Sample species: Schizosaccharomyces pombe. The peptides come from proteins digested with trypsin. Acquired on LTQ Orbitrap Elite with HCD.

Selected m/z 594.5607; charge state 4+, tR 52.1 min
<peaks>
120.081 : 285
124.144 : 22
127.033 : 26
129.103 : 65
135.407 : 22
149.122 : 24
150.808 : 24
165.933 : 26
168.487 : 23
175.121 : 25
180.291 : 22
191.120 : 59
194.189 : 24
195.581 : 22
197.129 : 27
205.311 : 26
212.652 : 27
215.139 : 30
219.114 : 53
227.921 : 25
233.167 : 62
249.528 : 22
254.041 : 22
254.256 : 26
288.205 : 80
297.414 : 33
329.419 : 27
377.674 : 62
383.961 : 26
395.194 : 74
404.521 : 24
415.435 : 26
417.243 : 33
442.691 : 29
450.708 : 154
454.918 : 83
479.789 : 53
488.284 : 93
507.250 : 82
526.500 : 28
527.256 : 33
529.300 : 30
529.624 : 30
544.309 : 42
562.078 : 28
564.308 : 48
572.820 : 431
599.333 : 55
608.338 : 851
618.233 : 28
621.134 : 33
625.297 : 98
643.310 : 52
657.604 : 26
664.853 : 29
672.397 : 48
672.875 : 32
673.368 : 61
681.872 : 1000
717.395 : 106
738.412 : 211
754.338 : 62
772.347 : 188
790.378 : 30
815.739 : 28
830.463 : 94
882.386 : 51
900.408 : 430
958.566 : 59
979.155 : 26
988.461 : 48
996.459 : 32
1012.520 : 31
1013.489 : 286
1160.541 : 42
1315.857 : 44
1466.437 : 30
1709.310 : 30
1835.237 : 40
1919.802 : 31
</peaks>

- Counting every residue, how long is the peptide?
  A total of 20 residues.

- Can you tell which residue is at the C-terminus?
  Arginine (R)

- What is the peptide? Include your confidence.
  EIRDEEQLFAGEKLTQAEIR (99%)

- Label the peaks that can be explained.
  120.081: Imm-F
175.121: y1
191.120: int. FA-CO
215.139: a2
219.114: int. FA
288.205: y2
377.674: b6-H2O++
417.243: y3
450.708: b7++
454.918: y12+++
479.789: y8++
488.284: y4
507.250: b8++
544.309: y9++
564.308: y10-NH3++
572.820: y10++
599.333: y11-H2O++
608.338: y11++
625.297: b5-H2O
643.310: b5
672.875: y12-H2O++
673.368: y12-NH3++
681.872: y12++
717.395: y6
738.412: y13++
754.338: b6-H2O
772.347: b6
830.463: y7
882.386: b7-H2O
900.408: b7
958.566: y8
996.459: b8-NH3
1013.489: b8
1160.541: b9

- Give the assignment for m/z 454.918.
  m/z 454.918 = y12+++; the last 12 residues (FAGEKLTQAEIR), charge 3+.

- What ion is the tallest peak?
  The ion y12++ accounts for m/z 681.872: the last 12 residues (FAGEKLTQAEIR), charge 2+.